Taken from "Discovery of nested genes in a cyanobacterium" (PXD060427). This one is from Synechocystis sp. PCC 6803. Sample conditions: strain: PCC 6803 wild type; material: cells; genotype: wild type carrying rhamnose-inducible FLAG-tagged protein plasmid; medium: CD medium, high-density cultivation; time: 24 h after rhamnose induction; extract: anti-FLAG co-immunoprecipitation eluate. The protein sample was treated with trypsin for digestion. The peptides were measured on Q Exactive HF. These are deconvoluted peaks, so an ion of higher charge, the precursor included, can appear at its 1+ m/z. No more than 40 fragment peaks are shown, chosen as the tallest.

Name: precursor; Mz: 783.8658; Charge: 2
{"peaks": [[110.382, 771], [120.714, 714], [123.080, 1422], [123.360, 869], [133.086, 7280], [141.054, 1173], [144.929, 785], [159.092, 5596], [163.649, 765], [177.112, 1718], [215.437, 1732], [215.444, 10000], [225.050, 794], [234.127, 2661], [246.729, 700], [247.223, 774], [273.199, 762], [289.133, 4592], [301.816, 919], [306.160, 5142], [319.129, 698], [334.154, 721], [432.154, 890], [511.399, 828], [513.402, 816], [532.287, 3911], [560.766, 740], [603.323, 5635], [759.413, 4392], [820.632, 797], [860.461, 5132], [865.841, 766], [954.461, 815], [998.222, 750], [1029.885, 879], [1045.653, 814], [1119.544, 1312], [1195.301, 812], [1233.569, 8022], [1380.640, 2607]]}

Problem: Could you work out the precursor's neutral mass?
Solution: 1565.717 Da [(m/z − 1.00728) × 2].

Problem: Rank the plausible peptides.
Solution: WFDEETGVAPYPR 99%

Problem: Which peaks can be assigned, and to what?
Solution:
mz,ion
532.287,y4
603.323,y5
759.413,y7
860.461,y8
1233.569,y11
1380.640,y12
334.154,b2
306.160,a2
159.092,imm(W)

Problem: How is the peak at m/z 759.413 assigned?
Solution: mz=759.413; ion=y7; description=the last 7 residues (GVAPYPR), charge 1+

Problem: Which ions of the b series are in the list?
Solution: b2.

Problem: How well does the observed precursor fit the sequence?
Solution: m/z (calc) = 783.8648; error = +1.3 ppm.

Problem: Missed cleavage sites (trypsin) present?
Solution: No missed cleavages.